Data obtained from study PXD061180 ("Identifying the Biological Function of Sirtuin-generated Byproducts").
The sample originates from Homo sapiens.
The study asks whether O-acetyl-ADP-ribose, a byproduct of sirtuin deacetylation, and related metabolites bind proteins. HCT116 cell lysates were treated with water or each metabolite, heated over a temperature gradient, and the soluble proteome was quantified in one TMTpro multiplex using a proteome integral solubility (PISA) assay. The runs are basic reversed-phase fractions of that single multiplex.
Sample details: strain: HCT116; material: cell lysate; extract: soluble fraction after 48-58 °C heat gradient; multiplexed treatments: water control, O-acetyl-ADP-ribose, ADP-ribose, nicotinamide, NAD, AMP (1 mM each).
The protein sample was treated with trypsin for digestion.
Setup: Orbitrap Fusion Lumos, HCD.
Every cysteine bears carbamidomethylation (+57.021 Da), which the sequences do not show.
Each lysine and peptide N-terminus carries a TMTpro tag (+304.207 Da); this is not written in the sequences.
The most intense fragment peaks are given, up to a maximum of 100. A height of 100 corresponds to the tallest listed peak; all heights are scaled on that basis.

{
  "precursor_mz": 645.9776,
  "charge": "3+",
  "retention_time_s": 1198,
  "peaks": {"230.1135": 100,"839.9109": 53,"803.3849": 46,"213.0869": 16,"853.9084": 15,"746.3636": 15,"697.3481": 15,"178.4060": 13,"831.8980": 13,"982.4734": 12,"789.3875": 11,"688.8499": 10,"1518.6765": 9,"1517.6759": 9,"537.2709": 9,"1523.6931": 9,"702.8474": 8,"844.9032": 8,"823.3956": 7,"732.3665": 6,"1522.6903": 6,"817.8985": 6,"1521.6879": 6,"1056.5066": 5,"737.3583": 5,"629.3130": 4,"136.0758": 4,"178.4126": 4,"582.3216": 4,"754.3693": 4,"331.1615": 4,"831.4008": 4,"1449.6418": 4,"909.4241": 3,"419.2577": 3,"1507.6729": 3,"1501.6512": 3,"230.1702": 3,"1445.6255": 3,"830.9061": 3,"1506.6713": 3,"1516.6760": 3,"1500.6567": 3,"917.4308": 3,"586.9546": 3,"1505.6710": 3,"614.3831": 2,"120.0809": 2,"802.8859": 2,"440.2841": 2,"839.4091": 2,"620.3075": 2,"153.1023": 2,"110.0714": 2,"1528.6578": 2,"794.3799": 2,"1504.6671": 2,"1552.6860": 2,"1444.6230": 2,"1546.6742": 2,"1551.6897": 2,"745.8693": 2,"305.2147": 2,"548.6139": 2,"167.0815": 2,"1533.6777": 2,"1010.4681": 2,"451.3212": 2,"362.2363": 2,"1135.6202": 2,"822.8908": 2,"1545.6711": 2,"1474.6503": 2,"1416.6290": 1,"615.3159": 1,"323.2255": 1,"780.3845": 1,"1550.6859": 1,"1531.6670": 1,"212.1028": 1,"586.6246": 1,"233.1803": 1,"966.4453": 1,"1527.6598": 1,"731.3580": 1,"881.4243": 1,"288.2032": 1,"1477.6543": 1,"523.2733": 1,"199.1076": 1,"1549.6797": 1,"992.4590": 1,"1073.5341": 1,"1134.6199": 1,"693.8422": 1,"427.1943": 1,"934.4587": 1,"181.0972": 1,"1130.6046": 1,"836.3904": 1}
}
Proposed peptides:
* GGYDGYRPSFSNTPN	secure, 99%
PTMs: only the fixed ones
Elemental formula: C79[13C]7H123N21[15N]2O28
Precursor error: +1.4 ppm
Neutral mass: 1934.911 Da
Peptide ends: one end was not made by the enzyme
Order not shown by the fragments: P8-S9, P14-N15
Peak assignments: y(2) at 230.1135; b(12)++ at 803.3849; y(2)-NH3 at 213.0869; b(13)++ at 853.9084; b(11)++ at 746.3636; b(4) at 697.3481; y(13) M+1 at 1518.6765; y(13) at 1517.6759; b(7)++ at 537.2709; b(10)++ at 702.8474; b(13)-H2O++ at 844.9032; b(7)-NH3 at 1056.5066; b(11)-H2O++ at 737.3583; b(9)++ at 629.3130; imm Y at 136.0758; b(3) at 582.3216; b(5) at 754.3693; y(3) at 331.1615; b(2) at 419.2577; b(6) at 917.4308; imm F at 120.0809; b(9)-H2O++ at 620.3075; b(12)-H2O++ at 794.3799; cleaved tag at 305.2147; b(1) at 362.2363; y(2)-H2O at 212.1028; internal TP at 199.1076; b(7) at 1073.5341; b(10)-H2O++ at 693.8422; y(4)-H2O at 427.1943; internal TP-H2O at 181.0972